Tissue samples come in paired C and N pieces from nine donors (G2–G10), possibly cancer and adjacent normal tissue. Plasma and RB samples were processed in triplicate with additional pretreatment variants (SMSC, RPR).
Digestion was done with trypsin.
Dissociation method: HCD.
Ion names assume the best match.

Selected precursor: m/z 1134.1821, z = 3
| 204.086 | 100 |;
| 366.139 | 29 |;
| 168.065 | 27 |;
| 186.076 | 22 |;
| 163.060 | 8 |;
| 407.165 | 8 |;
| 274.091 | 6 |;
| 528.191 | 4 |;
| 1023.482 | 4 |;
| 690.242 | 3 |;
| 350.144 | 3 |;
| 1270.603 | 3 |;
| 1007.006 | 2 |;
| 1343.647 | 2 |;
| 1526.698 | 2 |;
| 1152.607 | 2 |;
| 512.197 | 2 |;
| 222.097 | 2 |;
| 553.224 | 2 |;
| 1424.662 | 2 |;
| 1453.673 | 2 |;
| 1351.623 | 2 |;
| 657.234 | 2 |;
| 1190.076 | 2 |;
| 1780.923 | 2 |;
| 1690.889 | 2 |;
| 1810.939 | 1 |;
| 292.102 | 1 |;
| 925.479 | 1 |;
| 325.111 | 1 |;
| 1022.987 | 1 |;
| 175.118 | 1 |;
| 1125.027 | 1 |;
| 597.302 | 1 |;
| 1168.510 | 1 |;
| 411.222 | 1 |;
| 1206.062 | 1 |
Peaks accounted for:
y3 +YTK 411.222
y4 +W 597.302
y7 +LNT 925.479
y9 +QV 1152.607
HexNAc-2H2O 168.065
HexNAc-H2O 186.076
HexNAc 204.086
HexHexNAc 366.139
HexHexNAcFuc 512.197
Hex2HexNAc 528.191
Y1²⁺ 1007.006
Y4²⁺ 1270.603
Y5²⁺ 1351.623
Possible identities:
* LNDTTLQVLNTWYTK, glycosylated (about 1591 Da of glycan, composition uncertain) (prob. 90%)
Observed mass: 3399.524 Da